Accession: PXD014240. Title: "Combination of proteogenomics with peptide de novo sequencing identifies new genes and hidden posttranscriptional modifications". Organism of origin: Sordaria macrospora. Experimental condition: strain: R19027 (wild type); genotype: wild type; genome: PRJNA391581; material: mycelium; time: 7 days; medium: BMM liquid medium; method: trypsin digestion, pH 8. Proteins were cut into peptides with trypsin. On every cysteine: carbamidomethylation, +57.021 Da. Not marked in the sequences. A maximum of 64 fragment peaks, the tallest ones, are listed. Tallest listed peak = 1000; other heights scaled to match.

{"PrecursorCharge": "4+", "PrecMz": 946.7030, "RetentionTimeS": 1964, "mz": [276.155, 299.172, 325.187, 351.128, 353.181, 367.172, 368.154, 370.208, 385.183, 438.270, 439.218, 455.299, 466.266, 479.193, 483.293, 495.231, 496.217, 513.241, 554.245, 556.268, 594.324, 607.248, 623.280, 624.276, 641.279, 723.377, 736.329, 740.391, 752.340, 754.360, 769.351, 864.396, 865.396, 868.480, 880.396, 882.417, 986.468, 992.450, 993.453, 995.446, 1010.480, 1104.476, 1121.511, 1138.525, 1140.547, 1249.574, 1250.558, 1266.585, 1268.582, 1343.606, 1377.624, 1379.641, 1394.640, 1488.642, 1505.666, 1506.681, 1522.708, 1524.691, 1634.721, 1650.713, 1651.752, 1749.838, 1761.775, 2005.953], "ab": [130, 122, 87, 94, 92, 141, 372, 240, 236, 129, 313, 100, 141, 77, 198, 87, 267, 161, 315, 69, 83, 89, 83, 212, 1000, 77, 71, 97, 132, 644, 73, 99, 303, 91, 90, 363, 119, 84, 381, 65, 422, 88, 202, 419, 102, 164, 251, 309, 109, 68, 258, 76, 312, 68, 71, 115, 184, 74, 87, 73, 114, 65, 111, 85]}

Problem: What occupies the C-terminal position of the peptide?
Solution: K, lysine.

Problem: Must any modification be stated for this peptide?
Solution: No modifications to list.

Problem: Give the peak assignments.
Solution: 276.16 -> y2 +EK, 439.22 -> y3 +Y, 554.25 -> y4 +D, 641.28 -> y5 +S, 754.36 -> y6 +L, 882.42 -> y7 +Q, 1010.48 -> y8 +Q, 1138.53 -> y9 +Q, 1266.59 -> y10 +Q, 1394.64 -> y11 +Q, 1522.71 -> y12 +Q, 370.21 -> b4, 483.29 -> b5 +I, 740.39 -> b7 +QE, 868.48 -> b8 +K, 1749.84 -> b17, 2005.95 -> b19 +QQ, 864.40 -> y7-18, 865.40 -> y7-17, 992.45 -> y8-18, 993.45 -> y8-17, 1121.51 -> y9-17, 1249.57 -> y10-17, 1377.62 -> y11-17, 1505.67 -> y12-17, 1761.78 -> y14-17, 353.18 -> b4-17, 466.27 -> b5-17, 594.32 -> b6-17, 723.38 -> b7-17, 455.30 -> a5, 299.17 -> int. LAN, 385.18 -> int. QQQ, 513.24 -> int. QQQQ, 1506.68 -> y12-17 M+1

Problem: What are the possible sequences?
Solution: {"ALANIQEKPNGAGNDQQQQQQQQQQQQLSDYEK": 0.99}

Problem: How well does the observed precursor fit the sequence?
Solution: A theoretical m/z of 946.7034 puts the error at -0.4 ppm.

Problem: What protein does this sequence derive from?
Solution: Phosphatidate cytidylyltransferase (SMACR_07265, A0A8S8ZM23), residues 34 to 66.

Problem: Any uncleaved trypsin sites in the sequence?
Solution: There are none.